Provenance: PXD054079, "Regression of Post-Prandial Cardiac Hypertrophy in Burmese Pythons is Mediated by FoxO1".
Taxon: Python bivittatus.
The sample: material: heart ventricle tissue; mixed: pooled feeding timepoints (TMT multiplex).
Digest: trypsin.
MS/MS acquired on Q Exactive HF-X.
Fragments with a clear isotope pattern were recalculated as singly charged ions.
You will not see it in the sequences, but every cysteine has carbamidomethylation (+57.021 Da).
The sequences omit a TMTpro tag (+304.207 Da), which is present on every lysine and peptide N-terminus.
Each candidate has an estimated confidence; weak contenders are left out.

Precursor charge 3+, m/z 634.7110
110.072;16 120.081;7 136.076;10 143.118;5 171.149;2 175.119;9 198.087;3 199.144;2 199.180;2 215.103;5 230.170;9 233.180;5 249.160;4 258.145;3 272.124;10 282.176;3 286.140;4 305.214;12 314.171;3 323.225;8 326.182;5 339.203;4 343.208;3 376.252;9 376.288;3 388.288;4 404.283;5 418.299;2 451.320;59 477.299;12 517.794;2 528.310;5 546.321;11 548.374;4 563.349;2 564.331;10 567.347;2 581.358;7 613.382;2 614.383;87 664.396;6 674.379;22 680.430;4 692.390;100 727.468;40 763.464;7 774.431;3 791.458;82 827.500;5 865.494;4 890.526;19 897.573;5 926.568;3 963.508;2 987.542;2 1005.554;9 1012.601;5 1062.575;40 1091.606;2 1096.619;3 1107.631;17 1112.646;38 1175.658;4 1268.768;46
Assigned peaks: y1 (451.320) | y2 (614.383) | y3 (727.468) | y5 (897.573) | y6 (1012.601) | b1 (376.252) | b2 (477.299) | b3 (564.331) | b4 (692.390) | b5 (791.458) | b6 (890.526) | b7 (1005.554) | b8 (1062.575) | b9 (1175.658) | b3-H2O (546.321) | b4-H2O (674.379) | b5-NH3 (774.431) | b7-H2O (987.542) | a4 (664.396) | a5 (763.464) | internal VV-CO (171.149) | internal VV (199.144) | internal VN[Deamidated] (215.103) | internal VN[Deamidated]G (272.124) | internal N[Deamidated]GI (286.140) | internal VVN[Deamidated] (314.171) | imm. Y (136.076) | intact tag (305.214)
Ranked matches:
* ATSQVVN[Deamidated]GIIYK (confidence 99%)
Formula: C74[13C]14H146N16[15N]4O25
Monoisotopic mass: 1901.1119 Da
Error: -0.4 ppm
Matched intensity: 70%
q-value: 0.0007
Source protein: Kininogen-1-like (LOC112542810, A0A9F5IVD5)
Protein positions: 45-56
Taxon: Python bivittatus
Order not fixed by the main ion series: none